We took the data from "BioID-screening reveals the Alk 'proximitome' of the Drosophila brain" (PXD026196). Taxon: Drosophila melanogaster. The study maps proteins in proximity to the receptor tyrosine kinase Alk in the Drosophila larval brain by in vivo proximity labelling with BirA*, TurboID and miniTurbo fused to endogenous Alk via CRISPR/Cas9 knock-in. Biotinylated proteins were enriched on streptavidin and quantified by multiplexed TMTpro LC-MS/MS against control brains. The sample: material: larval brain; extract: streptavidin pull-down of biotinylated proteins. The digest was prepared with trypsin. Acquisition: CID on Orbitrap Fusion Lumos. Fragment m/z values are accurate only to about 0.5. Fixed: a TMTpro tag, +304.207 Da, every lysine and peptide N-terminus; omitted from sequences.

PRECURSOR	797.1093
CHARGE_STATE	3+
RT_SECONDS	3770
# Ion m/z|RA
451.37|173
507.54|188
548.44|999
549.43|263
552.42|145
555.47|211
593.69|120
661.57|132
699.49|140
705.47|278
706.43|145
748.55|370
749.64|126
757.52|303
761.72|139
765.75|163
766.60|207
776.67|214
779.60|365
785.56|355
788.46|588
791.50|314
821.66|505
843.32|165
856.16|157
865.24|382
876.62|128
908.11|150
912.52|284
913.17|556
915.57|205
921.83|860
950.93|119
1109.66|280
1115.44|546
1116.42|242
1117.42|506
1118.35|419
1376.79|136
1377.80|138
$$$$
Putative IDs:
* NASQPAFLAGDHQSLPK: 99%
Modifications: only the fixed ones
Matched intensity: 54%
Bonds covered: 9 of 16
From protein: GH22266p (Dmel\CG13907, Q9W0L6)
Position in protein: 398-414
Species: Drosophila melanogaster
Order not shown by the fragments: N1-A2, S3-Q4, P5-A9, G10-D11
Peak annotations: 451.37 -> y1+, 507.54 -> y6++, 548.44 -> y2+, 593.69 -> y8++, 661.57 -> y3+, 705.47 -> b4+, 706.43 -> b4+ 13C, 748.55 -> y4+, 749.64 -> y4+ 13C, 757.52 -> b12++, 785.56 -> b5-NH3+ or y12-H2O++, 791.50 -> precursor-H2O+++, 821.66 -> b13++, 843.32 -> y13++, 856.16 -> b14-H2O++, 865.24 -> b14++, 876.62 -> y5+, 912.52 -> b15-H2O++, 921.83 -> b15++, 950.93 -> y15++, 1376.79 -> b11+, 1377.80 -> b11+ 13C